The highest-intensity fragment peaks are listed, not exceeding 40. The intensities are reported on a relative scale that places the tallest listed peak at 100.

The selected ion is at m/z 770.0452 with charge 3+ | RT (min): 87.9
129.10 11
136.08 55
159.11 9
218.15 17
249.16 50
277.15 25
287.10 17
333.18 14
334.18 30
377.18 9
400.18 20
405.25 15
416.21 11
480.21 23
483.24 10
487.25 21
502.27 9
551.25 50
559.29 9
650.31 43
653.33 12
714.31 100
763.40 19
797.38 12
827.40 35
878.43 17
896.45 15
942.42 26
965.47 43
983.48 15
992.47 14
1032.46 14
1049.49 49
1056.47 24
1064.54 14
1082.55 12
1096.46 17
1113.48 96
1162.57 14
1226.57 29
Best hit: IYGVGYSGVSVLGNDIYAM(ox)DAK (0.99)
Modifications: oxidation on M19
Chemical formula: C103H158N24O34S
Calculated monoisotopic mass: 2307.1093 Da
Mass error: +1.9 ppm
Matched intensity: 94%
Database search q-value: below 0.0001
Protein's organism: Pisum sativum
What each peak is:
218.15 → y2 +AK
333.18 → y3 +D
480.21 → y4 +M(ox)
551.25 → y5 +A
714.31 → y6 +Y
827.40 → y7 +I
942.42 → y8 +D
1056.47 → y9 +N
1113.48 → y10 +G
1226.57 → y11 +L
277.15 → b2 +IY
334.18 → b3 +G
653.33 → b6 +VGY
797.38 → b8 +SG
896.45 → b9 +V
983.48 → b10 +S
1082.55 → b11 +V
129.10 → y1-H2O
416.21 → y4-CH4SO
487.25 → y5-CH4SO
650.31 → y6-CH4SO
763.40 → y7-CH4SO
878.43 → y8-CH4SO
992.47 → y9-CH4SO
1049.49 → y10-CH4SO
1096.46 → y10-NH3
1162.57 → y11-CH4SO
965.47 → b10-H2O
1064.54 → b11-H2O
249.16 → a2
287.10 → internal-GND
377.18 → internal-YGVG
400.18 → internal-LGND
136.08 → immonium Y

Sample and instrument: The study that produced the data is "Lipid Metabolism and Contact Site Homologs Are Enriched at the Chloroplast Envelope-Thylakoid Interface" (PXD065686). The material is from Lathyrus oleraceus. The study asks how lipids move from the chloroplast envelope to the thylakoid membrane, testing for direct membrane contacts. Pea chloroplast membranes were split into inner envelope and thylakoid fractions and then separated on continuous sucrose gradients. Serial gradient fractions were profiled by proteomics to find proteins enriched in an intermediate-density membrane population. Conditions of this sample: material: chloroplast membrane fraction; extract: sucrose gradient membrane fraction, in-gel tryptic digest. Protease: trypsin. The instrument was Orbitrap Eclipse.